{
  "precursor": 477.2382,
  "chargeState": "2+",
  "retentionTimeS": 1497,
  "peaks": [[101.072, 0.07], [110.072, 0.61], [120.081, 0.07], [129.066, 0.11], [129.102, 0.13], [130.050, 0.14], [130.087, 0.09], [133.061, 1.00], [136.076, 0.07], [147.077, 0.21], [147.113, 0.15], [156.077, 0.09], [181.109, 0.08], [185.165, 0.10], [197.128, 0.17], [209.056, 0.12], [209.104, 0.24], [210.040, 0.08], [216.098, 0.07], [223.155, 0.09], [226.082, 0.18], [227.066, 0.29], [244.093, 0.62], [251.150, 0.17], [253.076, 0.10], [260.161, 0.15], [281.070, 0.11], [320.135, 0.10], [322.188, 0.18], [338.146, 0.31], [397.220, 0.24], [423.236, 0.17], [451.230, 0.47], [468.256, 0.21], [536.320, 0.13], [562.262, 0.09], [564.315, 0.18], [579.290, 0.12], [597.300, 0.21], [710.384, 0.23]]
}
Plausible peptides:
1. DQLEAHIQ (confident)
Mods: none
Precursor mass error: +0.5 ppm
Share of listed intensity explained: 64%
Bond coverage: 6 of 7
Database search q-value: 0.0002
Protein: Laminin subunit alpha-5 (LAMA5, O15230)
Protein positions: 2605-2612
Organism: Homo sapiens
Precursor neutral mass: 952.462 Da
Cleavage: one end was not made by the enzyme
Order not fixed by the main ion series: D1-Q2
What each peak is: y(1) (147.08), y(2) (260.16), y(3) (397.22), y(4) (468.26), y(5) (597.30), y(6) (710.38), b(2) (244.09), y(1)-H2O (129.07), y(1)-NH3 (130.05), y(4)-NH3 (451.23), y(5)-H2O (579.29), b(2)-H2O (226.08), b(2)-NH3 (227.07), a(2) (216.10), int. AH-CO (181.11), int. AH (209.10), int. HI-CO (223.16), int. HI (251.15), int. EAH-H2O (320.14), int. AHI (322.19), int. EAH (338.15), imm Q (101.07), imm H (110.07)

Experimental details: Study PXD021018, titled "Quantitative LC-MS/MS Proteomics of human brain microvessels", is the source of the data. Taxon: Homo sapiens. Label-free quantitative proteomics of microvessels isolated from human brain samples to measure drug-metabolizing enzymes, transporters and other proteins for use in physiologically based pharmacokinetic models. The samples are individual donor brains. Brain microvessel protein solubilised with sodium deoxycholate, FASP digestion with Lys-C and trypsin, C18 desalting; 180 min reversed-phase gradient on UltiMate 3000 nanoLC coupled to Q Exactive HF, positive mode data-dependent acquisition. Conditions of this sample: material: brain microvessels; extract: tryptic peptides (FASP). Protein cleavage by trypsin. Instrument: Q Exactive HF; fragmentation: HCD.